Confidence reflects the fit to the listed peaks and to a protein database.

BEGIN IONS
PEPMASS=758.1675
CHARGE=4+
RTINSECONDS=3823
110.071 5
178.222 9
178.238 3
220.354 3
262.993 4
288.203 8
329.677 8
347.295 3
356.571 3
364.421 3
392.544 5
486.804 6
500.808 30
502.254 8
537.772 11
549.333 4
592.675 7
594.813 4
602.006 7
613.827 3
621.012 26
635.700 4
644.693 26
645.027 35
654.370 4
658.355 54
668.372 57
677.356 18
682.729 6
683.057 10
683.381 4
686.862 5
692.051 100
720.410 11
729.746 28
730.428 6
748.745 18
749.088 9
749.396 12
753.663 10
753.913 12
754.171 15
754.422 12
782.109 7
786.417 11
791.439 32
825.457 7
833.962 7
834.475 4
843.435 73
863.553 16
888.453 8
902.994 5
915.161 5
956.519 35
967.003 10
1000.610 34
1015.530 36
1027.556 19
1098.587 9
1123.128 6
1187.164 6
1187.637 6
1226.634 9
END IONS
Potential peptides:
* RLPQLVGVHPPLQGSSHGAAAIGQPSGELR, 90%
Mods: none | Bonds covered: 12 of 29 | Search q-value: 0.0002 | Measured neutral mass: 3028.641 Da | Stretches of unproven order: R1-V8, P11-H17, P25-E28, L29-R30
Ion assignments:
288.203,y2+
658.355,y6+
329.677,y6++
786.417,y7+
843.435,y8+
956.519,y9+
1027.556,y10+
1098.587,y11+
613.827,y13++
967.003,y20++
1015.530,y21++
677.356,y21+++
863.553,b8+
1000.610,b9+
500.808,b9++
549.333,b10++
602.006,b17+++
621.012,b18+++
644.693,b19+++
668.372,b20+++
692.051,b21+++
729.746,b22+++
748.745,b23+++
791.439,b24+++
825.457,b16-NH3++
753.663,parent-H2O++++
753.913,parent-NH3++++
110.071,imm H
645.027,b19+++ M+1
754.171,parent-NH3++++ M+1
754.422,parent-NH3++++ M+2

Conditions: Digest: trypsin. Instrument and fragmentation method: Orbitrap Fusion Lumos, HCD.